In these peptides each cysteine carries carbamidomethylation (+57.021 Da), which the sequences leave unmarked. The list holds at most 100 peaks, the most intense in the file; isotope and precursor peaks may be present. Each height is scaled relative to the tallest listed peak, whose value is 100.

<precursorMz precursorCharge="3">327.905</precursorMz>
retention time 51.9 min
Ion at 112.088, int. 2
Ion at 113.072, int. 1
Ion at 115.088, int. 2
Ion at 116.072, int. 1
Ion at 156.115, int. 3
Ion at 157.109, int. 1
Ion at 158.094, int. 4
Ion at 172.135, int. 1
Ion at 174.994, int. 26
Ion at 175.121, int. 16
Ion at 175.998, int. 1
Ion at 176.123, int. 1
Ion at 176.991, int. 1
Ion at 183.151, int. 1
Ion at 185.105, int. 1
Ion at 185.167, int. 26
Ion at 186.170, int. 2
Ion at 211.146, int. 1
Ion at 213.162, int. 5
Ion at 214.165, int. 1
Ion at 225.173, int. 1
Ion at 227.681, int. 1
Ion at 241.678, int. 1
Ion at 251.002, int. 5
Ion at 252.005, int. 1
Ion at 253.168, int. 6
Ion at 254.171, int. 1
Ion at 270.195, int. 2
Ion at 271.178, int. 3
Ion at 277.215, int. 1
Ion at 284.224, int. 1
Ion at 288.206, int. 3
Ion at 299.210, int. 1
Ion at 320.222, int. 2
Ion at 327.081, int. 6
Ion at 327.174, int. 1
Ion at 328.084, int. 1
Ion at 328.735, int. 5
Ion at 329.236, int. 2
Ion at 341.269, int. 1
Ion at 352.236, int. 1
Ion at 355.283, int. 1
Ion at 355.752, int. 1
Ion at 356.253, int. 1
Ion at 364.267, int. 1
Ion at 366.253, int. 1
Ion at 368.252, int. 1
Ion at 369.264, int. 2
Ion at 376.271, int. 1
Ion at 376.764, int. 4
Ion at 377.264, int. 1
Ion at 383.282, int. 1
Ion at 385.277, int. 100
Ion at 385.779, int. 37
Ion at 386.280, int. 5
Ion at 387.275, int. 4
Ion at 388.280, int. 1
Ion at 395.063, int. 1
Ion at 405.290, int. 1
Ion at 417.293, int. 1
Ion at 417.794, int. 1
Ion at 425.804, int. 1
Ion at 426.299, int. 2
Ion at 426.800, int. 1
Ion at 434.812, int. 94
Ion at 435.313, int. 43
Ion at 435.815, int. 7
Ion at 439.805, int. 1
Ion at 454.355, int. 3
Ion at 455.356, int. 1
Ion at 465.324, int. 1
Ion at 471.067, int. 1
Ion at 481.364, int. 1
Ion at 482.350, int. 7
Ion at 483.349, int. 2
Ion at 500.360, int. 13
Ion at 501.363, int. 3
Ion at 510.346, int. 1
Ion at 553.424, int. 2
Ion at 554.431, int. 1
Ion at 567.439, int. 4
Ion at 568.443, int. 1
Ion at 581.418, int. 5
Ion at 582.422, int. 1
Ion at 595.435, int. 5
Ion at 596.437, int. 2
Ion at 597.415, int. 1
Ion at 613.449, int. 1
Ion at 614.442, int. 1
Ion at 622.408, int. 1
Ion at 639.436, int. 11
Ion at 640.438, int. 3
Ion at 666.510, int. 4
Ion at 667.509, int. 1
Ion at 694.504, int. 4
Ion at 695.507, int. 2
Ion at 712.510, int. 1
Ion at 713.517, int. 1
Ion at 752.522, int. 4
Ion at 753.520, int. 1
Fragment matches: 175.121 = y1; 288.206 = y2; 387.275 = y3; 500.360 = y4; 385.277 = y6(2+); 434.812 = y7(2+); 213.162 = b2; 482.350 = b4; 241.678 = b4(2+); 595.435 = b5; 694.504 = b6; 157.109 = y1-H2O; 158.094 = y1-NH3; 270.195 = y2-H2O; 271.178 = y2-NH3; 369.264 = y3-H2O; 639.436 = y5-NH3; 320.222 = y5-NH3(2+); 752.522 = y6-NH3; 376.764 = y6-NH3(2+); 426.299 = y7-NH3(2+); 465.324 = b4-NH3; 185.167 = a2; 454.355 = a4; 567.439 = a5; 666.510 = a6; 383.282 = LRL internal; 112.088 = imm. R-NH3; 176.123 = y1 iso1; 186.170 = a2 iso1; 214.165 = b2 iso1; 377.264 = y6-NH3(2+) iso1; 385.779 = y6(2+) iso1; 386.280 = y6(2+) iso2; 388.280 = y3 iso1; 426.800 = y7-NH3(2+) iso1; 435.313 = y7(2+) iso1; 435.815 = y7(2+) iso2; 455.356 = a4 iso1; 483.349 = b4 iso1; 501.363 = y4 iso1; 568.443 = a5 iso1; 596.437 = b5 iso1; 640.438 = y5-NH3 iso1; 667.509 = a6 iso1; 695.507 = b6 iso1; 753.520 = y6-NH3 iso1
ID: LVLRLVLR - high
Mods: none; Theoretical neutral mass: 980.6859 Da; Share of listed intensity explained: 83%; Bond coverage: 6 of 7; Protein: Recombining binding protein suppressor of hairless-like protein (RBPJL, Q9UBG7); Position in protein: 169-176; Measured neutral mass: 980.693 Da; Order taken from the database: L3-R4

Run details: Material from Homo sapiens was analysed. The proteins underwent trypsin digestion. Tandem mass spectra were obtained by HCD.